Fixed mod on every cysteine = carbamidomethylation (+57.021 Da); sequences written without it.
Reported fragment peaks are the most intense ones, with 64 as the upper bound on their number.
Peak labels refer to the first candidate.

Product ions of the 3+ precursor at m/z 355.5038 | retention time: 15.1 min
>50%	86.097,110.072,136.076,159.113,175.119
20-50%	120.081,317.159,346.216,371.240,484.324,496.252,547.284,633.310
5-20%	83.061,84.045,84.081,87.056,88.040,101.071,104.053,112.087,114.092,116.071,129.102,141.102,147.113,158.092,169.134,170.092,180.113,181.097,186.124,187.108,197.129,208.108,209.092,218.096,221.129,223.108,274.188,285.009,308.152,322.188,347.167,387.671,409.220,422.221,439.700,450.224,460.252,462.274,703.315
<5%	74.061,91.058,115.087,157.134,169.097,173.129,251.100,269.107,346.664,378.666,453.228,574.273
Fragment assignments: 87.056 Imm-N | 104.053 Imm-M | 110.072 Imm-H | 112.087 Imm-R-NH3 | 120.081 Imm-F | 158.092 y(1)-NH3 | 159.113 a(2) | 169.097 b(2)-H2O | 175.119 y(1) | 187.108 b(2) | 308.152 y(5)-H2O^2 | 317.159 y(5)^2 | 322.188 y(2) | 409.220 y(3) | 439.700 y(7)^2 | 496.252 y(4) | 633.310 y(5)
Call: SVNMHSSFR
Probability: 99%
Modified residues: none
Calculated monoisotopic mass: 1063.4869 Da
Error: +2.5 ppm
Share of listed intensity explained: 39%
Bonds covered: 6 of 8
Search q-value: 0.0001
Order not fixed by the main ion series: S1-V2, N3-M4

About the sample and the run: The runs appear to be proteomic (1 µg total) injections of what may be sand samples, possibly extracted with acetic acid. They fall into two groups (e1 and e2) with three runs each. Digestion: trypsin. Fragmentation was carried out by HCD.